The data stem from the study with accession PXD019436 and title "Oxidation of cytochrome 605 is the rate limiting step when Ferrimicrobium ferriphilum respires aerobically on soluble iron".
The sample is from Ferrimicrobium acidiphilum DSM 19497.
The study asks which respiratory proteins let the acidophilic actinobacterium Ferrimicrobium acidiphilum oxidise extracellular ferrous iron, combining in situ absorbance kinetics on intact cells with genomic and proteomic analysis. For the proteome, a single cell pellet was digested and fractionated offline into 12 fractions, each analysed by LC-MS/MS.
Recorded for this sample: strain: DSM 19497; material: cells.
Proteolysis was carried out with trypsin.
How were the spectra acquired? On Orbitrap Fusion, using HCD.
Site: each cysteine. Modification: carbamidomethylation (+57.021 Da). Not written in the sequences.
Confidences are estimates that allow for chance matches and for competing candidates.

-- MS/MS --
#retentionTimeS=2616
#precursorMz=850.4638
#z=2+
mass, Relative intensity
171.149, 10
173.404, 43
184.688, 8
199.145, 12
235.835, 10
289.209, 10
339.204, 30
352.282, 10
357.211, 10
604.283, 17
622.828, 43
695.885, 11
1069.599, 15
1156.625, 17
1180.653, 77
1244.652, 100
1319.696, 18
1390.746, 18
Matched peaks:
m/z 604.283: y5
m/z 1244.652: y11
m/z 622.828: y11++
m/z 199.145: b2
m/z 357.211: b4
m/z 1180.653: y11-CH4SO
m/z 339.204: b4-H2O
m/z 171.149: a2
Call: VVASVPM[+15.9949]GLLIGGEWR
Conf.: 90%
Alternatives: n/a
Mods: oxidation on M7 | Share of listed intensity explained: 66% | Bonds covered: 4 of 15 | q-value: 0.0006 | Protein: Succinate-semialdehyde dehydrogenase [NADP(+)] GabD (gabD2, A0A0D8FTL2) | Location: 10-25 | Stretches of unproven order: A3-S4, P6-I11, G12-R16